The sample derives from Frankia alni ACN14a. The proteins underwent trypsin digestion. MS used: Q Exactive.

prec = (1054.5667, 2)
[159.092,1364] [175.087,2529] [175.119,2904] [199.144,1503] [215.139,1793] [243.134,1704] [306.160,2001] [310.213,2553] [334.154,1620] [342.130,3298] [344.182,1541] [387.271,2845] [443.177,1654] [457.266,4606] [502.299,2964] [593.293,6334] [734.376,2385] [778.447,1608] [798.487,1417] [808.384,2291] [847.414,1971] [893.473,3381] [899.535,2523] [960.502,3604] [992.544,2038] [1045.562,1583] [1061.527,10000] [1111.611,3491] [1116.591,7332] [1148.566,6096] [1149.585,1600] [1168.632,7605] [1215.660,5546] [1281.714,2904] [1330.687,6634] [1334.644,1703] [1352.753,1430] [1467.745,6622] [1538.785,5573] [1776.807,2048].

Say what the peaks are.
- 175.119: y1+
- 387.271: y3+
- 502.299: y4+
- 847.414: y7+
- 960.502: y8+
- 1116.591: y10+
- 1215.660: y11+
- 1330.687: y12+
- 1467.745: y13+
- 734.376: y13++
- 1538.785: y14+
- 215.139: b2+
- 457.266: b4+
- 778.447: b7+
- 893.473: b8+
- 992.544: b9+
- 310.213: b3-H2O+
- 1045.562: prec-H2O++
- 243.134: internal LE
- 344.182: internal TLE

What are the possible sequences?
LTLEIAHDVGVLTEDDIVR
Match probability: 99%
Apparently also in the isolation window: FWPEDTWSPGVSQPSFDK [z=2] - b2+ 334.154, y5+ 593.293, y7+ 808.384, y10+ 1061.527, y11+ 1148.566, y12+ 1334.644, y16+ 1776.807